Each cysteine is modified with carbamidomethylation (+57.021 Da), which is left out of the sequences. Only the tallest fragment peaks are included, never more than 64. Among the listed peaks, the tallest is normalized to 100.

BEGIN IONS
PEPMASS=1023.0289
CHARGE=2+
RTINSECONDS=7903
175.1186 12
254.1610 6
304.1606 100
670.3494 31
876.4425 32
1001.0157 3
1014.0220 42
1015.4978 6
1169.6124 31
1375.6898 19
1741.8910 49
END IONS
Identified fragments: 175.1186 -> y1, 304.1606 -> y2, 876.4425 -> y8, 1375.6898 -> y13, 254.1610 -> b2, 670.3494 -> b6, 1169.6124 -> b11, 1741.8910 -> b17, 1014.0220 -> precursor-H2O++
Peptide call: RPVTTDLLASDSGVTIDER
Chance of being right: 0.90
Modified residues: none
Molecular formula: C85H145N25O33
Monoisotopic mass: 2044.0437 Da
Precursor mass error: -0.2 ppm
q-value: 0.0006
Organism: Pseudomonas putida
Measured neutral mass: 2044.043 Da
Order taken from the database: R1-P2, V3-D6, L7-D11, S12-D17

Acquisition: The sample comes from Pseudomonas putida KT2440. Sample conditions: strain: PaW85 (KT2440 isogenic); material: whole cells; genotype: rluA deletion; medium: M9 glucose + casamino acids; time: mid-log phase. The proteins had been digested by trypsin. Source instrument: LTQ Orbitrap XL.